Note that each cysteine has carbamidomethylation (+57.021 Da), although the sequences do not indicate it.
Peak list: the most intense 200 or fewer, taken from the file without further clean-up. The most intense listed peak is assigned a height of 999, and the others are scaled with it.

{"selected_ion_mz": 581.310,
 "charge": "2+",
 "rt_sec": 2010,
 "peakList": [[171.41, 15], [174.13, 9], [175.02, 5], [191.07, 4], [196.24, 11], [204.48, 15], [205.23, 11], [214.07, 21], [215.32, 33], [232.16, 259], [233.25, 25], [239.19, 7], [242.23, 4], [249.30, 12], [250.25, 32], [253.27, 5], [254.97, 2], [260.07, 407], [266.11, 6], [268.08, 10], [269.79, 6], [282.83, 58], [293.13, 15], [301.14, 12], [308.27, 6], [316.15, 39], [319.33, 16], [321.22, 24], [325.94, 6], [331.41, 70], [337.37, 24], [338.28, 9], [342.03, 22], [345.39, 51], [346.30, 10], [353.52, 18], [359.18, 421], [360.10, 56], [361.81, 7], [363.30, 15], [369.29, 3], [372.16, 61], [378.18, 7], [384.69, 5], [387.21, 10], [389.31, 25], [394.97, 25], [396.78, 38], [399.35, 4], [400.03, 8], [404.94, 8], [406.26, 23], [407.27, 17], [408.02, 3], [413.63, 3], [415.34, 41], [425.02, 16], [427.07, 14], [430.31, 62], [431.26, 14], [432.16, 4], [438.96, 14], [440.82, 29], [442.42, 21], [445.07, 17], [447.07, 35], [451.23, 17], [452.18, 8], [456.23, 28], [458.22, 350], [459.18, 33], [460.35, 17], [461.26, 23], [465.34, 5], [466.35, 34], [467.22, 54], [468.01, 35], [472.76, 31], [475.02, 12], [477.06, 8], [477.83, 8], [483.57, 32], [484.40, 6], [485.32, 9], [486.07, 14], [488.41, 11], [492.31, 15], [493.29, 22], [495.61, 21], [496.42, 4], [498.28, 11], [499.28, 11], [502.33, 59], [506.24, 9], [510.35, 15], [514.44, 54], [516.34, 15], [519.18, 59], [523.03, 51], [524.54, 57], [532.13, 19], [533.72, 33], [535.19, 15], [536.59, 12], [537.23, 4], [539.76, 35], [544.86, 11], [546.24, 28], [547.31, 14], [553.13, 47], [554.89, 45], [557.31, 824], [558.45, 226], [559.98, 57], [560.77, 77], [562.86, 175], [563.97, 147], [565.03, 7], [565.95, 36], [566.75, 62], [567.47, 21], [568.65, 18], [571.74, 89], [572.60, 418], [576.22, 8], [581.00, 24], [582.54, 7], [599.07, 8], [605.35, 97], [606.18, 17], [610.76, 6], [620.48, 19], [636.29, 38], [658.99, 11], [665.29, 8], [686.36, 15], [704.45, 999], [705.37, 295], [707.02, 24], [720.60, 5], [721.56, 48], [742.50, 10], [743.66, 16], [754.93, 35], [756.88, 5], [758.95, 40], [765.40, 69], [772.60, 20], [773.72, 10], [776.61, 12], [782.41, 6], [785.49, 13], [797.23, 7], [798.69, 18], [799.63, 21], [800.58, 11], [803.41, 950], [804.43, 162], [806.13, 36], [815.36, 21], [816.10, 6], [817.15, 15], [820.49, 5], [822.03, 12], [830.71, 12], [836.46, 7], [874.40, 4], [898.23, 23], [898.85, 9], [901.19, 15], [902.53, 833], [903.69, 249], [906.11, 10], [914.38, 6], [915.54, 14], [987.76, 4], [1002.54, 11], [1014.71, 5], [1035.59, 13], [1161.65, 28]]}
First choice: CVVVFPDGIR
Probability: 99%
Modifications: only the fixed ones; Chemical formula: C52H84N14O14S; Explained intensity: 65%; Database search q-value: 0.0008; Protein's organism: Trypanosoma brucei; Measured neutral mass: 1160.605 Da; Residues the ladder does not order: C1-V2, P6-R10
Explained peaks: 557.31: y5 | 704.45: y6 | 803.41: y7 | 902.53: y8 | 260.07: b2 | 359.18: b3 | 458.22: b4 | 605.35: b5 | 232.16: a2 | 430.31: a4 | 572.60: prec-H2O^2 | 360.10: b3 iso1 | 459.18: b4 iso1 | 558.45: y5 iso1 | 606.18: b5 iso1 | 705.37: y6 iso1 | 804.43: y7 iso1 | 903.69: y8 iso1

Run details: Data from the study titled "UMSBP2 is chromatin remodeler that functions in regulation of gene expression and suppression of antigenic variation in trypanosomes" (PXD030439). Organism(s): Trypanosoma brucei. Conditions of this sample: material: cell lysate; treatment: affinity pull-down with TbUMSBP2 bait; extract: high-salt eluate, SDS-PAGE gel band, tryptic digest. Proteins were digested with trypsin. The peptide ions were fragmented by CID; the mass spectrometer was LTQ Orbitrap. MS2 resolution: low (0.5 m/z tolerance).